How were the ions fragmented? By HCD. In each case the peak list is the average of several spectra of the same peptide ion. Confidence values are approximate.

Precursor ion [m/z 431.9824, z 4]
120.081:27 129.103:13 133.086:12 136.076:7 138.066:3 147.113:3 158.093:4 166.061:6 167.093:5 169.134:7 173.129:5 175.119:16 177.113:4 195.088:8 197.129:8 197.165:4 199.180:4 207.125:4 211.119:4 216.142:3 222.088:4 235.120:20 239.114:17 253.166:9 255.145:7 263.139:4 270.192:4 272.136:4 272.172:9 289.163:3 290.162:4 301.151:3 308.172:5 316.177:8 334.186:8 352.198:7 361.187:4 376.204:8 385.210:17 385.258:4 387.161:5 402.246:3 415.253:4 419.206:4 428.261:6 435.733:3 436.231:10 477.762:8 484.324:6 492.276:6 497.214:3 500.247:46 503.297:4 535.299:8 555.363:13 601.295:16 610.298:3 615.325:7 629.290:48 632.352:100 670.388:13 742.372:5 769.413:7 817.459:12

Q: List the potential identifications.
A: LRDDEILTHPVFNR
ID confidence: 99%
Not ruled out: none close

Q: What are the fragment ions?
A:
  632.352 y5+
  629.290 b5+
  500.247 b4+
  120.081 imm F
  235.120 int. HP
  239.114 int. TH
  175.119 y1+
  601.295 a5+
  436.231 y3+
  253.166 b2-NH3+
  197.129 int. PV
  535.299 y4+
  334.186 int. HPV
  169.134 int. PV-CO
  769.413 y6+
  352.198 int. LTH
  615.325 y5-NH3+
  492.276 y8++
  387.161 int. RDD
  742.372 b6+
  158.093 y1-NH3+
  270.192 b2+
  207.125 int. HP-CO
  361.187 int. VFN
  272.136 y2-NH3+
  419.206 y3-NH3+
  211.119 int. TH-CO
  289.163 y2+
  435.733 y7++

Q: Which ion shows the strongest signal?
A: m/z 632.352 is y5+: the last 5 residues (PVFNR), charge 1+.

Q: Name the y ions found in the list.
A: y1, y2, y3, y4, y5, y6, y7 and y8.

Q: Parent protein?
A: Glycine dehydrogenase (decarboxylating) (gcvP, P33195), residues 468 to 481.

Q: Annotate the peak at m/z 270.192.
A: The ion at m/z 270.192 is b2+, corresponding to the first 2 residues (LR), charge 1+.